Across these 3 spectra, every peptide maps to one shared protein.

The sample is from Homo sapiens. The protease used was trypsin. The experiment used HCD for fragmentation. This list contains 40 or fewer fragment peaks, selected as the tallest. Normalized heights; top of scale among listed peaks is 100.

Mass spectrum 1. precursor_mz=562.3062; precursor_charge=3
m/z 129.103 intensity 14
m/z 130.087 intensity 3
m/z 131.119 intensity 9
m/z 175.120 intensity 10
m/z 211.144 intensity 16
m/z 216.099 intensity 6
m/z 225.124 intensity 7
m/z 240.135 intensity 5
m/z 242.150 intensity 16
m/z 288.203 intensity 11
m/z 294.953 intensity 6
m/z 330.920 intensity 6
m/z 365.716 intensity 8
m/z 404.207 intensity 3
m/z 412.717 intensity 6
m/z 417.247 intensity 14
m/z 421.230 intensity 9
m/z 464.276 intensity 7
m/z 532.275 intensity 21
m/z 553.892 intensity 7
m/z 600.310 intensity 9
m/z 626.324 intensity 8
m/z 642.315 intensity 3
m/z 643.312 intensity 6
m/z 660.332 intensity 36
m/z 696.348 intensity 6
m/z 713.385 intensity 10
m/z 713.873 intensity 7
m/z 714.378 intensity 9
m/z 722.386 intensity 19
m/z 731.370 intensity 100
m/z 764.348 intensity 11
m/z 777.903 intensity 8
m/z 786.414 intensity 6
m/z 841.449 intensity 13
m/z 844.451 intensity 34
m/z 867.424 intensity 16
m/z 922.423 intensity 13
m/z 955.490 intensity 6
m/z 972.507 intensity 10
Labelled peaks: y1 175.120; y2 288.203; y3 417.247; y4 532.275; y5 660.332; y6 731.370; y7 844.451; y8 972.507; y12²⁺ 722.386; y13²⁺ 786.414; b2 242.150; b6 713.385; b7 841.449; b7²⁺ 421.230; y5-H2O 642.315; y5-NH3 643.312; y8-NH3 955.490; y12-NH3²⁺ 713.873; y13-NH3²⁺ 777.903; b2-NH3 225.124; b7-NH3²⁺ 412.717; b11-NH3²⁺ 626.324; QS internal 216.099; y12-NH3²⁺+i 714.378
Best match: LQKQSQQIAQDELR
Conf.: confident, 99%

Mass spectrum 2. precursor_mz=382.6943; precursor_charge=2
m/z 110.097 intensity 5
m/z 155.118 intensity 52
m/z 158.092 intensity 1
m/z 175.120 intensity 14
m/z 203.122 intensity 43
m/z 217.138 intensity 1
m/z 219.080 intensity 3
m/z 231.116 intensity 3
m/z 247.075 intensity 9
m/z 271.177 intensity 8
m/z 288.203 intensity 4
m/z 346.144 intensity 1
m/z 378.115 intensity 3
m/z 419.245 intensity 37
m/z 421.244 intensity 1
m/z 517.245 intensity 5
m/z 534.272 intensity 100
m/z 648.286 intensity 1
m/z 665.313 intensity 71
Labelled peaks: y1 175.120; y2 288.203; y3 419.245; y4 534.272; y5 665.313; b2 231.116; b3 346.144; y1-NH3 158.092; y2-NH3 271.177; y4-NH3 517.245; y5-NH3 648.286; a2 203.122; MD-CO internal 219.080; MD internal 247.075; MDM internal 378.115
Best match: VMDMIR
Conf.: confident, 99%

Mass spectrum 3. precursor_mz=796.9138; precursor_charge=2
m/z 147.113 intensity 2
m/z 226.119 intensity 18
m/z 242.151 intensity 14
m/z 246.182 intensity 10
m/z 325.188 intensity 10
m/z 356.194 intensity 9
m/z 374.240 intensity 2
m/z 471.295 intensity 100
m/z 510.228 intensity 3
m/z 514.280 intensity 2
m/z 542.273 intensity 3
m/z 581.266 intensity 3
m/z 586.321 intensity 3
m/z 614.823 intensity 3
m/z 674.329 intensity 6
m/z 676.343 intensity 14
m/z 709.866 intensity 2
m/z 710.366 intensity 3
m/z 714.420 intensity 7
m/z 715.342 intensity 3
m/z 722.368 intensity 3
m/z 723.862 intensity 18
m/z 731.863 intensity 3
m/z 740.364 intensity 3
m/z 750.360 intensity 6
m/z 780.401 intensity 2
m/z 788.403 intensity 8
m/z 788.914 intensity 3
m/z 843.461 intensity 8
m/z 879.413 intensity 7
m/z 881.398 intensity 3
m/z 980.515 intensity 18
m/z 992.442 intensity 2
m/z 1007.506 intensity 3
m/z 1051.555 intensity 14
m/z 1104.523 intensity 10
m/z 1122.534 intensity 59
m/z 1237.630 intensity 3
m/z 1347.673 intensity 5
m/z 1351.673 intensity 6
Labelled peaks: y1 147.113; y2 246.182; y3 374.240; y4 471.295; y5 586.321; y6 714.420; y7 843.461; y8 980.515; y9 1051.555; y10 1237.630; y11 1351.673; y11²⁺ 676.343; b2 242.151; b3 356.194; b4 542.273; b7 879.413; b8 1007.506; b9 1122.534; b11²⁺ 674.329; b12²⁺ 723.862; y12-NH3²⁺ 731.863; b9-H2O 1104.523; b12-NH3²⁺ 715.342; a4 514.280; prec-NH3²⁺ 788.403; PQ internal 226.119; PQV internal 325.188; HEKD internal 510.228
Best match: LQNWAHEKDPQVK
Conf.: confident, 99%

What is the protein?
Vacuolar protein sorting-associated protein 11 homolog (VPS11, Q9H270).

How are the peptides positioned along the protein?
LQNWAHEKDPQVK (631-643), LQKQSQQIAQDELR (779-792), VMDMIR (867-872).

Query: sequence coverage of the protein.
33 of its 941 residues (4%).